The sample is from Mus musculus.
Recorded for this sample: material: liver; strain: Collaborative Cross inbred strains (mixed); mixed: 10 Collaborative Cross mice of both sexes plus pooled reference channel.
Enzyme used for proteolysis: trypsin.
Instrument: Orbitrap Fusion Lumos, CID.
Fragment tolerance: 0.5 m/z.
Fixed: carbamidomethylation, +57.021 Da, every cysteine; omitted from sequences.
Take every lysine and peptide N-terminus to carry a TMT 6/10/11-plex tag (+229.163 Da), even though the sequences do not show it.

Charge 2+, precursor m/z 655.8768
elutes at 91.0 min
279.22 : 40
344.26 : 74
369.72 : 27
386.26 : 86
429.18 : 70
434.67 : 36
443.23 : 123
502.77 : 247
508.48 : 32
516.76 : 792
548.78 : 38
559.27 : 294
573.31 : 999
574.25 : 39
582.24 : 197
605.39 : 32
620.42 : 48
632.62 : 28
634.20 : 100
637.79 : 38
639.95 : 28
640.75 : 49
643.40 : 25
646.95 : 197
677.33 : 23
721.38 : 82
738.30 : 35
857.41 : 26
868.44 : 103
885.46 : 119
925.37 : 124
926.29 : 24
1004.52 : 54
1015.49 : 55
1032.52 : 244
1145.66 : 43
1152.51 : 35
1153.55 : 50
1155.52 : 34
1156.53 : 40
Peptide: RPPSAFFLF
Conf.: secure, 98%
Close rivals: none
PTMs: only the fixed ones | Chemical formula: C63[13C]4H96N13[15N]O13 | Error: +0.4 ppm | Share of listed intensity explained: 67% | Bond coverage: 5 of 8 | Observed mass: 1309.739 Da | Order taken from the database: P2-A5
Interpreted peaks: 279.22 [y2], 369.72 [b5^2], 386.26 [b1], 443.23 [b6^2], 516.76 [b7^2], 573.31 [y4], 574.25 [y4 M+1], 646.95 [p-H2O^2], 721.38 [b5-NH3], 738.30 [b5], 868.44 [b6-NH3], 885.46 [b6], 925.37 [y8], 926.29 [y8 M+1], 1004.52 [a7], 1015.49 [b7-NH3], 1032.52 [b7], 1145.66 [b8]